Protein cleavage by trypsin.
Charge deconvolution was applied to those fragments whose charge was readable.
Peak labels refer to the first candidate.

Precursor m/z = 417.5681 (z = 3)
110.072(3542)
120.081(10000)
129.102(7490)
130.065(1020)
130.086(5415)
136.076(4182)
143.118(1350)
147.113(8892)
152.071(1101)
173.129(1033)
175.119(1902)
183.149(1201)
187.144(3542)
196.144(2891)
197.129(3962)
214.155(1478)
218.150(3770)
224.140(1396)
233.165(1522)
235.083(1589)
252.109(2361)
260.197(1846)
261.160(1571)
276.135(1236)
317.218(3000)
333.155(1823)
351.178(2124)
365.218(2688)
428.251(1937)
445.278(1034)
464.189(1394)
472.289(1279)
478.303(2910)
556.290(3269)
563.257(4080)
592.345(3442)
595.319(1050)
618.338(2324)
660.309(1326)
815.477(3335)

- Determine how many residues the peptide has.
  The peptide is 11 residues long.

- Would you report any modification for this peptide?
  No reportable modification.

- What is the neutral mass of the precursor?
  Using (m/z − 1.00728) × 3, the mass is 1249.682 Da.

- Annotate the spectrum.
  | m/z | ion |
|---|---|
| 110.07 | Imm-H |
| 120.08 | Imm-F |
| 129.10 | y1-H2O |
| 130.09 | y1-NH3 |
| 147.11 | y1 |
| 218.15 | y2 |
| 233.17 | int. LF-CO |
| 252.11 | int. NH |
| 261.16 | int. LF |
| 351.18 | b3 |
| 365.22 | y3 |
| 445.28 | int. ILFA |
| 464.19 | int. NHPD |
| 478.30 | y4 |
| 563.26 | b5 |
| 660.31 | b6 |

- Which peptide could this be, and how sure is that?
  * VNHPDPILFAK (99%)

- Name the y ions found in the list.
  y1, y2, y3 and y4.

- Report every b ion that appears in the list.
  b3, b5 and b6.

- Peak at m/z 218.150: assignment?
  That peak, m/z 218.150, is y2: the last 2 residues (AK), charge 1+.